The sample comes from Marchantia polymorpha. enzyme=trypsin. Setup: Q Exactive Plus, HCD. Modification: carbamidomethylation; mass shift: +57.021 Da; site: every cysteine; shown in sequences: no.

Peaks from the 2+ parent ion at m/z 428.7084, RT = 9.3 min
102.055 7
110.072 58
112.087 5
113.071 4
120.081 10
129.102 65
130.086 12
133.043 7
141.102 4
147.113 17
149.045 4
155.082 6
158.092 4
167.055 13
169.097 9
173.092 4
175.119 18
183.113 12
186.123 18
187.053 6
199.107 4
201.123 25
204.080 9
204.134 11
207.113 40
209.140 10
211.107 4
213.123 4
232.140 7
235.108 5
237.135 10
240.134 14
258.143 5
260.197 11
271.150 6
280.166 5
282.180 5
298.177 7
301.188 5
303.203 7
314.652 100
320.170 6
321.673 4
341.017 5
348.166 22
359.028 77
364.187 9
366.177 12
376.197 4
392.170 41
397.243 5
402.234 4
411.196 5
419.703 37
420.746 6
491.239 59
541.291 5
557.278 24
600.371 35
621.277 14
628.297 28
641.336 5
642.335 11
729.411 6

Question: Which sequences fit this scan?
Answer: EVHVCGR
Certainty: 99%
Competing matches: none in contention

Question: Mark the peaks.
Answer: 175.119 [y1], 232.140 [y2], 392.170 [y3], 491.239 [y4], 628.297 [y5], 314.652 [y5²⁺], 364.187 [y6²⁺], 366.177 [b3], 158.092 [y1-NH3], 211.107 [b2-H2O], 348.166 [b3-H2O], 102.055 [a1], 201.123 [a2], 419.703 [precursor-H2O²⁺], 209.140 [internal VH-CO], 237.135 [internal VH], 110.072 [imm H], 112.087 [imm R-NH3], 133.043 [imm C(cam)]